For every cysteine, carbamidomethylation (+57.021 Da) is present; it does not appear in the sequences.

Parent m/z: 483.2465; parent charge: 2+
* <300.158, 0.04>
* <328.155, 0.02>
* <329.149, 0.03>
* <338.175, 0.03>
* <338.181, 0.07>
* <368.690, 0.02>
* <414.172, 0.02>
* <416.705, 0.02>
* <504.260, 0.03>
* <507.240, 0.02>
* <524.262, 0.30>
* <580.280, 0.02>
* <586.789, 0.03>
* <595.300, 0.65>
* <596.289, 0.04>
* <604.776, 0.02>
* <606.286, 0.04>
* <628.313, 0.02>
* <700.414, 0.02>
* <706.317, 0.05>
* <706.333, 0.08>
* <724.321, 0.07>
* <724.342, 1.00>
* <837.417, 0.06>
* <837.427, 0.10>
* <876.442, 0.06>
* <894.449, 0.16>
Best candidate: AGIEAWYR
Confidence: 0.99
Runners-up: none found
Modifications: none; Explained intensity: 82%; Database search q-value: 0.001; From protein: Minor capsid protein (A0A6M4B9U3); Neutral mass: 964.478 Da; Termini: one end was not made by the enzyme
Fragment ions:
- 724.342: y5
- 595.300: y4
- 524.262: y3
- 894.449: y7
- 837.427: y6
- 706.333: y5-H2O
- 338.181: y2
- 876.442: y7-H2O
- 300.158: internal GIE
- 628.313: b6
- 507.240: y3-NH3

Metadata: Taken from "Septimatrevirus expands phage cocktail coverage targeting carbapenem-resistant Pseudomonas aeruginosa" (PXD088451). Enzyme used for proteolysis: trypsin. Data were collected on timsTOF HT.